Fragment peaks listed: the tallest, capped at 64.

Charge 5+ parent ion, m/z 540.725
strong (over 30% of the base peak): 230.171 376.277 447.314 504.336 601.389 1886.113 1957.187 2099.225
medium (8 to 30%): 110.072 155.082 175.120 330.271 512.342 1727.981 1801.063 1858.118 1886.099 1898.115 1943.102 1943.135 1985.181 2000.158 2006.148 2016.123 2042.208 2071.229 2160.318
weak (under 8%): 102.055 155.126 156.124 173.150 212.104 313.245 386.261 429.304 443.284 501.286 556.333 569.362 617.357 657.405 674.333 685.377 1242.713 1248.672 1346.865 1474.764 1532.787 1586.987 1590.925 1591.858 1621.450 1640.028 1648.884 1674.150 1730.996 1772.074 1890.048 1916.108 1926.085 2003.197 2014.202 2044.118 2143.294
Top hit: (tmt)-LLVC(cam)QVC(cam)IK(tmt)LADINGPAK(tmt) 40% or (tmt)-FK(tmt)VSGGLPLMHVRISDQK(tmt) 5%
Precursor neutral mass: 2698.589 Da
Ion assignments, taking the likeliest candidate: 376.28 y1, 447.31 y2, 601.39 y4, 1985.18 b13, 2099.23 b14, 429.30 y2-H2O, 1957.19 a13, 2071.23 a14, 230.17 whole tag

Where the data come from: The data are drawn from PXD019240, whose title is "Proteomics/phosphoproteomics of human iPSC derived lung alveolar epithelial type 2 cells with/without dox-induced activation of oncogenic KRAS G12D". The origin of the sample is Homo sapiens. Proteolytic enzyme: trypsin. MS instrument: Q Exactive HF-X. Note that fragments of known charge are reported as if singly charged.